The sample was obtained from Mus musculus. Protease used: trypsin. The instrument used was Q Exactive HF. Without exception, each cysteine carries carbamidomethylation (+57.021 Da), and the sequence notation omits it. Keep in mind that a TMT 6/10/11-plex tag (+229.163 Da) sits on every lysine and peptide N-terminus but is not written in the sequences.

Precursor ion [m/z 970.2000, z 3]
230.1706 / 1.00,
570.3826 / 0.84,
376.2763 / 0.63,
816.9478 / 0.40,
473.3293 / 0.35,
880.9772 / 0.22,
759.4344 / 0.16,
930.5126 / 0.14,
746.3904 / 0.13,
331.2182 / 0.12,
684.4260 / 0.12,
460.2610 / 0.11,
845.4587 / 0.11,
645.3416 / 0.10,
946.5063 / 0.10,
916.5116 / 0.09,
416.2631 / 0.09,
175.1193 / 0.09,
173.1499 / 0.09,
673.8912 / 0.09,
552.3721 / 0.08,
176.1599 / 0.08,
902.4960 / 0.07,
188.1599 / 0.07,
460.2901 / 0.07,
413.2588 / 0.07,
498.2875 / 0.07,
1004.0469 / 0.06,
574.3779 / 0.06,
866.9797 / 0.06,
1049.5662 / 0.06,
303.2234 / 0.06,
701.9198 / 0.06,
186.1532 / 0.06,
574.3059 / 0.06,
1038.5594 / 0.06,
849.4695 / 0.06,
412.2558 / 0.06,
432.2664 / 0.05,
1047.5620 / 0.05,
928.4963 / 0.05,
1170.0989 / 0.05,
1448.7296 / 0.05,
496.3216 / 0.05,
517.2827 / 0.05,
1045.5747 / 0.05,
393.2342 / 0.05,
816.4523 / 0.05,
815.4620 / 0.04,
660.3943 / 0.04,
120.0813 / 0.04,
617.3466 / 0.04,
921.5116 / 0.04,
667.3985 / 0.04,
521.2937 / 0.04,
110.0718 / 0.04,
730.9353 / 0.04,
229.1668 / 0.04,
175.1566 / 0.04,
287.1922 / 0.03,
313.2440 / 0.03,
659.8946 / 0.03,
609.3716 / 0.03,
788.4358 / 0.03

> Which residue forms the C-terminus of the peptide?
Lysine, written K.

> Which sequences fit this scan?
TEGGATVTVKDDQVFSMNPPK
Estimated probability: 99%

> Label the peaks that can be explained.
120.0813 Imm-F | 230.1706 intact tag | 303.2234 a1 | 331.2182 b1 | 376.2763 y1 | 432.2664 a2 | 460.2610 b2 | 473.3293 y2 | 517.2827 b3 | 552.3721 y3-H2O | 570.3826 y3 | 574.3059 b4 | 617.3466 a5 | 645.3416 b5 | 667.3985 y4-NH3 | 684.4260 y4 | 701.9198 b10²⁺ | 746.3904 b6 | 759.4344 b11²⁺ | 815.4620 y5 | 816.9478 b12²⁺ | 845.4587 b7 | 880.9772 b13²⁺ | 902.4960 y6 | 921.5116 b14-H2O²⁺ | 928.4963 b8-H2O | 930.5126 b14²⁺ | 946.5063 b8 | 1004.0469 b15²⁺ | 1038.5594 b16-H2O²⁺ | 1045.5747 b9 | 1047.5620 b16²⁺ | 1049.5662 y7 | 1170.0989 b18²⁺

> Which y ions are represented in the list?
y1, y2, y3, y4, y5, y6 and y7.

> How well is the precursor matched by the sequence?
Using the theoretical m/z of 970.1946, one obtains an error of +5.5 ppm.

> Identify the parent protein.
Myosin-4 (Myh4, Q5SX39), residues 64 to 84.